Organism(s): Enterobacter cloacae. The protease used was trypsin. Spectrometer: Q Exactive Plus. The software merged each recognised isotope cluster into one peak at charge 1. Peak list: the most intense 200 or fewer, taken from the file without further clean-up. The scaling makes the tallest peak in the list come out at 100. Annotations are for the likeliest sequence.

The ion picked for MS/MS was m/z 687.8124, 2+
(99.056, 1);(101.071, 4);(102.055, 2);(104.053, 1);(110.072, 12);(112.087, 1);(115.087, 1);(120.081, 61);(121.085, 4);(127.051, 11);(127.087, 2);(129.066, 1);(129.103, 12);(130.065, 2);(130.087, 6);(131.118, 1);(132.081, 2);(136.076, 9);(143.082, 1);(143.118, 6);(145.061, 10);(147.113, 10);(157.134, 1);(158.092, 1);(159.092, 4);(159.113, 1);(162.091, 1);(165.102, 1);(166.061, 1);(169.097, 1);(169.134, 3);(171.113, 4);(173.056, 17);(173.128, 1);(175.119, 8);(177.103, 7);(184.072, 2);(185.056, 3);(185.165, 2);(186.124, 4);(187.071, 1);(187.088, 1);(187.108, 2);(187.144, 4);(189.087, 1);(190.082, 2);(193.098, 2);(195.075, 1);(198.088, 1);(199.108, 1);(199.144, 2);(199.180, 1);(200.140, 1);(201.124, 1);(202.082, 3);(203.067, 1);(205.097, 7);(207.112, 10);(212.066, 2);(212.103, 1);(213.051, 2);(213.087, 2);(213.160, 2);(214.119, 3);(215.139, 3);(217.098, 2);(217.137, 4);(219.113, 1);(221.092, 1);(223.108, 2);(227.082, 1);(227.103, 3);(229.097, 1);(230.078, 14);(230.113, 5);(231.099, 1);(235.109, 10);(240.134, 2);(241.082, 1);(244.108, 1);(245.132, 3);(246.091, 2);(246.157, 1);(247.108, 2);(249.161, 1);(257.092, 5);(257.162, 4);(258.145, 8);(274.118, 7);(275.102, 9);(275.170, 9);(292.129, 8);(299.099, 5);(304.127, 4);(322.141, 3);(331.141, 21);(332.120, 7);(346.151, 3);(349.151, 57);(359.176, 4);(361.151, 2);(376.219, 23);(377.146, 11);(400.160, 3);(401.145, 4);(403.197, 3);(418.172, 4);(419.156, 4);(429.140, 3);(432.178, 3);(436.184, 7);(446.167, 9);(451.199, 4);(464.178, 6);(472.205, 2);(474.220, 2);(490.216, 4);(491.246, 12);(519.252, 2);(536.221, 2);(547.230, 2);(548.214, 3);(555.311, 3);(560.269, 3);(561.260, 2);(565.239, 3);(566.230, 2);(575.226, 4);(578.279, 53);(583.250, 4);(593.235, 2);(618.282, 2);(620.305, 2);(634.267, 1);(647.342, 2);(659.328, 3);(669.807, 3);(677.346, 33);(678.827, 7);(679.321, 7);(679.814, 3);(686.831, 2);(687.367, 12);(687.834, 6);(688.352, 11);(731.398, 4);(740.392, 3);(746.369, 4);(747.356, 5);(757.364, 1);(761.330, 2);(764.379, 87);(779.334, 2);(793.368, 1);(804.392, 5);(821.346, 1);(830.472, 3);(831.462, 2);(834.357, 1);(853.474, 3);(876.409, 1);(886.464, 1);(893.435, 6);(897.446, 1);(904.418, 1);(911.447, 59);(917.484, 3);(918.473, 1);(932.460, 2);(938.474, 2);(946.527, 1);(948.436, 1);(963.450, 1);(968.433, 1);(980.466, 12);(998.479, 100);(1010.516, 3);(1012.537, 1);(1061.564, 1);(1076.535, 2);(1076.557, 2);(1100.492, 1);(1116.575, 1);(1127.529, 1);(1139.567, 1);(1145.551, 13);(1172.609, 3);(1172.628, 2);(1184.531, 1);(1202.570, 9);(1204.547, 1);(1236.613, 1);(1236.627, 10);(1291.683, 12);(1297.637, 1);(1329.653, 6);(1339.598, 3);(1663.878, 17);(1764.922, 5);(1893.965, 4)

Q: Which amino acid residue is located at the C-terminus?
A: Lysine, K.

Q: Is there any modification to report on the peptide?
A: Yes, the peptide carries deamidation on N2.

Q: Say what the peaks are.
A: y1 (147.113), y2 (275.170), y3 (376.219), y4 (491.246), y5 (578.279), y6 (677.346), y7 (764.379), y8 (911.447), y9 (998.479), y10 (1145.551), y11 (1202.570), b2 (173.056), b3 (230.078), b4 (377.146), b5 (464.178), y1-H2O (129.103), y1-NH3 (130.087), y2-H2O (257.162), y2-NH3 (258.145), y4-NH3 (474.220), y5-H2O (560.269), y7-H2O (746.369), y7-NH3 (747.356), y8-H2O (893.435), y9-H2O (980.466), y10-H2O (1127.529), b3-H2O (212.066), b3-NH3 (213.051), b5-H2O (446.167), b6-H2O (593.235), b8-H2O (779.334), a2 (145.061), a3 (202.082), a4 (349.151), a5 (436.184), internal SV-CO (159.113), internal SV-H2O (169.097), internal GF-CO (177.103), internal SD-H2O (185.056), internal SV (187.108), internal SD (203.067), internal GF (205.097), internal FS-CO (207.112), internal TQ-H2O (212.103), internal FS-H2O (217.098), internal TQ (230.113), internal FS (235.109), internal GFS-H2O (274.118), internal GFS (292.129), internal SFS-H2O (304.127), internal SFS (322.141), Imm-Q (101.071), Imm-F (120.081), Imm-F iso1 (121.085)

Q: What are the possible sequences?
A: GN[Deamidated]GFSFSVSDTQK
Confidence: secure, 98%
Alternative assignments: none

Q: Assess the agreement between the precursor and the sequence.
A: m/z calculated: 687.8122. Resulting error: +0.2 ppm.